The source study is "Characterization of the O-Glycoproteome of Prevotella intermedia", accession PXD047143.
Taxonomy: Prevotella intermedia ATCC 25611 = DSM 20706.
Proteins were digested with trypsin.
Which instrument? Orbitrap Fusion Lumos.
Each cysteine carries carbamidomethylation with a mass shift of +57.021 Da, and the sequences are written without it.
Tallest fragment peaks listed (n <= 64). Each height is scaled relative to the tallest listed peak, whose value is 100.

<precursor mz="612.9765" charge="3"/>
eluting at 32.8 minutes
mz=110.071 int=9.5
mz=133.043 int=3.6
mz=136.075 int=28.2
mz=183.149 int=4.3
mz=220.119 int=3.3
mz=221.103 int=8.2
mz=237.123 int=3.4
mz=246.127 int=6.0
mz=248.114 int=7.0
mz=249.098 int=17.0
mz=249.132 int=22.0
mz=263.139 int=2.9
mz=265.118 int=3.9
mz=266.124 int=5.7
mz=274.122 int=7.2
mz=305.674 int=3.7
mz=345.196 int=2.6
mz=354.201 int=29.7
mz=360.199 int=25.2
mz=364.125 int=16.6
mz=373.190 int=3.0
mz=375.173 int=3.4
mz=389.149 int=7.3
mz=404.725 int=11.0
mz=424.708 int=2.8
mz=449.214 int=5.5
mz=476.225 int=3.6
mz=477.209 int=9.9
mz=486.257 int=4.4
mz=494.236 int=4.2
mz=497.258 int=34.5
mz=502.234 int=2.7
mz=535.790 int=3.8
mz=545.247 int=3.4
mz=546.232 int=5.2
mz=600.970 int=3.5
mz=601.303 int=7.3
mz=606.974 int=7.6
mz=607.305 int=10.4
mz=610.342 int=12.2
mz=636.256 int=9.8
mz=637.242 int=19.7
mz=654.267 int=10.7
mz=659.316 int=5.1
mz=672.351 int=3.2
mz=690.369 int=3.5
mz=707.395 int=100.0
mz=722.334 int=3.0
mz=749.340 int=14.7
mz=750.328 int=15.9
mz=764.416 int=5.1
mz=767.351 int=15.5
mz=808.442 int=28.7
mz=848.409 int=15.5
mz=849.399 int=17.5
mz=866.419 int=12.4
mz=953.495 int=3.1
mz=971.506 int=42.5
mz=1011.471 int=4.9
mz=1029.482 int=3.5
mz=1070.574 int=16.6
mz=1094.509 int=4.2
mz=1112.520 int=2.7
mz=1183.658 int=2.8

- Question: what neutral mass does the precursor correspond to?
  1835.908 Da [(m/z − 1.00728) × 3].

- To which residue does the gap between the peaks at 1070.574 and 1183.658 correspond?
  The gap comes to 113.084. The residue that fits is leucine or isoleucine (L/I), residue mass 113.084.

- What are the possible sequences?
  QHDLCIVYTPLHGAGR
How sure: secure

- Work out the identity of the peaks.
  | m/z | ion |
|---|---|
| 360.199 | y4 |
| 497.258 | y5 |
| 249.132 | y5++ |
| 610.342 | y6 |
| 305.674 | y6++ |
| 707.395 | y7 |
| 354.201 | y7++ |
| 808.442 | y8 |
| 404.725 | y8++ |
| 971.506 | y9 |
| 486.257 | y9++ |
| 1070.574 | y10 |
| 535.790 | y10++ |
| 1183.658 | y11 |
| 672.351 | y12++ |
| 266.124 | b2 |
| 494.236 | b4 |
| 654.267 | b5 |
| 767.351 | b6 |
| 866.419 | b7 |
| 1029.482 | b8 |
| 690.369 | y7-NH3 |
| 953.495 | y9-H2O |
| 248.114 | b2-H2O |
| 249.098 | b2-NH3 |
| 364.125 | b3-NH3 |
| 476.225 | b4-H2O |
| 477.209 | b4-NH3 |
| 636.256 | b5-H2O |
| 637.242 | b5-NH3 |
| 749.340 | b6-H2O |
| 750.328 | b6-NH3 |
| 375.173 | b6-H2O++ |
| 848.409 | b7-H2O |
| 849.399 | b7-NH3 |
| 424.708 | b7-H2O++ |
| 1011.471 | b8-H2O |
| 1112.520 | b9-H2O |
| 606.974 | precursor-H2O+++ |
| 607.305 | precursor-NH3+++ |
| 237.123 | internal YT-CO |
| 246.127 | internal LC-CO |
| 263.139 | internal VY |
| 265.118 | internal YT |
| 274.122 | internal LC |
| 373.190 | internal CIV |
| 389.149 | internal DLC |
| 502.234 | internal DLCI |
| 110.071 | immonium H |
| 133.043 | immonium C(cam) |
| 136.075 | immonium Y |

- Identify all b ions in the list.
  b2, b4, b5, b6, b7 and b8.